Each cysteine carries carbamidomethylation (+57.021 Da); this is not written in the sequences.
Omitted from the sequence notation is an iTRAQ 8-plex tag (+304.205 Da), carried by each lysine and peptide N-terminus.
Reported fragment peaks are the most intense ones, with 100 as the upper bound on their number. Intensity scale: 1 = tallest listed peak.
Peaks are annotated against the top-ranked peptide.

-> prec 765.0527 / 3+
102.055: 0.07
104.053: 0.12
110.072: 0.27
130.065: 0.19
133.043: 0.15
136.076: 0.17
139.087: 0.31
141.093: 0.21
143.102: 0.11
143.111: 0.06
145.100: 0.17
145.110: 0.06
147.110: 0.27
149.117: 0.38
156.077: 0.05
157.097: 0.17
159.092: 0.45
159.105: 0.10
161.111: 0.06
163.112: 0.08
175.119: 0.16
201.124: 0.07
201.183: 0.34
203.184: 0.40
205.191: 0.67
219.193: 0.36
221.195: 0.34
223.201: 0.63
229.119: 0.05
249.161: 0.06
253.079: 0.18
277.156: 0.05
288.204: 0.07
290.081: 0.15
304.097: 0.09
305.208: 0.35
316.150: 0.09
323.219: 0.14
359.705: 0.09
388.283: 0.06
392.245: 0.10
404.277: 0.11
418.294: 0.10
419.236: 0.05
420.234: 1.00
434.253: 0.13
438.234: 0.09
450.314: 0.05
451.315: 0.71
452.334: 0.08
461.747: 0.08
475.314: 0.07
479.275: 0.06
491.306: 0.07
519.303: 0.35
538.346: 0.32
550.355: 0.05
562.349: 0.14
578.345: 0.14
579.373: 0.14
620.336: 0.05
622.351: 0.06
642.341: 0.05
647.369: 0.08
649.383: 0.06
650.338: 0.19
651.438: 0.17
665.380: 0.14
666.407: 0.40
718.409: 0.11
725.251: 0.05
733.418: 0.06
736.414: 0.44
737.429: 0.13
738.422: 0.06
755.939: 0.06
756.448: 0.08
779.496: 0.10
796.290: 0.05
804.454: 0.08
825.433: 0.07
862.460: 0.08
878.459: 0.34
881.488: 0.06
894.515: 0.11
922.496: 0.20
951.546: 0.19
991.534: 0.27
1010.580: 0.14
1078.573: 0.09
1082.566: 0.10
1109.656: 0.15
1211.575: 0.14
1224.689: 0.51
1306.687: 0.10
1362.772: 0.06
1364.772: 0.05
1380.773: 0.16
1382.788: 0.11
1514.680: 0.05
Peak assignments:
ion	m/z
y(1) +K	451.315
y(2) +Q	579.373
y(3) +S	666.407
y(4) +L	779.496
y(5) +D	894.515
y(6) +G	951.546
y(7) +M	1082.566
b(1) +S	392.245
b(2) +S	479.275
b(3) +V	578.345
b(4) +S	665.380
b(5) +A	736.414
b(6) +W	922.496
b(8) +CE	1211.575
b(11) +MGD	1514.680
y(2)-NH3	562.349
y(3)-NH3	649.383
b(4)-H2O	647.369
b(5)-H2O	718.409
a(3)	550.355
internal-MGD	304.097
internal-DLS	316.150
immonium E	102.055
immonium M	104.053
immonium C(cam)	133.043
immonium W	159.092
Shortlist: {"SSVSAWCEMGDLSQK": "99%"}
Modified residues: only the fixed ones; Chemical formula: C83[13C]14H157N25[15N]2O32S2; Precursor mass error: +1.0 ppm; Matched intensity: 26%; Bonds covered: 13 of 14; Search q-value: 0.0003; Peptide ends: one end was not made by the enzyme; Order taken from the database: C7-E8

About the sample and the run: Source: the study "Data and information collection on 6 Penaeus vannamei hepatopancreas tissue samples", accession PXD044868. The material is from Penaeus vannamei. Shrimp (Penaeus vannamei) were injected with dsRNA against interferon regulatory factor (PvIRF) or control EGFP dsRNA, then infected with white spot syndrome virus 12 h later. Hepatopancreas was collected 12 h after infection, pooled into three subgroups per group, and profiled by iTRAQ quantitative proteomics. Conditions of this sample: material: hepatopancreas; treatment: white spot syndrome virus infection; time: 12 h post infection. The protein sample was treated with trypsin for digestion. The data come from Q Exactive HF.